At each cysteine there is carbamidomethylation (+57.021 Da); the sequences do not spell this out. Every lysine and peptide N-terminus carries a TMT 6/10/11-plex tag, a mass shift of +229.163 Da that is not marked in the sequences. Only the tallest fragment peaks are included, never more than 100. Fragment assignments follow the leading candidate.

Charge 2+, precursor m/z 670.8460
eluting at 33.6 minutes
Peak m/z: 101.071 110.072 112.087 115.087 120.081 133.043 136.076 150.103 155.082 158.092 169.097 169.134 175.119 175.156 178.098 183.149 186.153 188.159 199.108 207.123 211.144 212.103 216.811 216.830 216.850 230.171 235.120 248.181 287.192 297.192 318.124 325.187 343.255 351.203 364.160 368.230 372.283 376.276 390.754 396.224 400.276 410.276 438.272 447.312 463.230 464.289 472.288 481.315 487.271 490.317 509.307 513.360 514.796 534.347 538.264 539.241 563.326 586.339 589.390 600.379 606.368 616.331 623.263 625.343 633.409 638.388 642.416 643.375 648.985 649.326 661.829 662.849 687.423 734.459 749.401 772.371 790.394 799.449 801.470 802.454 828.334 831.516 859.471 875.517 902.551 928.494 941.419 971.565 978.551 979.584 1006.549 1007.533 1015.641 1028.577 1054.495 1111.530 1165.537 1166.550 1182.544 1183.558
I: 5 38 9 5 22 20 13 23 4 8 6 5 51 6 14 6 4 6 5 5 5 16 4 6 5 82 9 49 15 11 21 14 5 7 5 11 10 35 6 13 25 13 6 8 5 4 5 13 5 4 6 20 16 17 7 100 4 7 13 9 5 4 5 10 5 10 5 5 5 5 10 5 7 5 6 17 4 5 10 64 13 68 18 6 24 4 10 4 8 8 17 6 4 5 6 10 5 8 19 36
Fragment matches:
  175.119 y1 +R
  539.241 y4 +GFC
  828.334 y7 +SSD
  941.419 y8 +I
  1054.495 y9 +L
  287.192 b1 +G
  400.276 b2 +L
  513.360 b3 +I
  687.423 b5 +SS
  802.454 b6 +D
  859.471 b7 +G
  1006.549 b8 +F
  158.092 y1-17
  318.124 y2-17
  372.283 a2
  978.551 a8
  112.087 immonium R-17
  120.081 immonium F
  133.043 immonium C(cam)
  230.171 cleaved tag
Potential peptides:
#1 GLISSDGFCR (99%)
Theoretical neutral mass: 1339.6757 Da; Precursor mass error: +1.3 ppm; Backbone bonds with an ion: 8 of 9; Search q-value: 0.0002; Neutral mass: 1339.677 Da; Order not fixed by the main ion series: none

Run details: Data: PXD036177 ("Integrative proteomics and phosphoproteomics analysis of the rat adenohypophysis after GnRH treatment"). Source species: Rattus norvegicus. Cleavage enzyme: trypsin. Acquired on Q Exactive HF with HCD.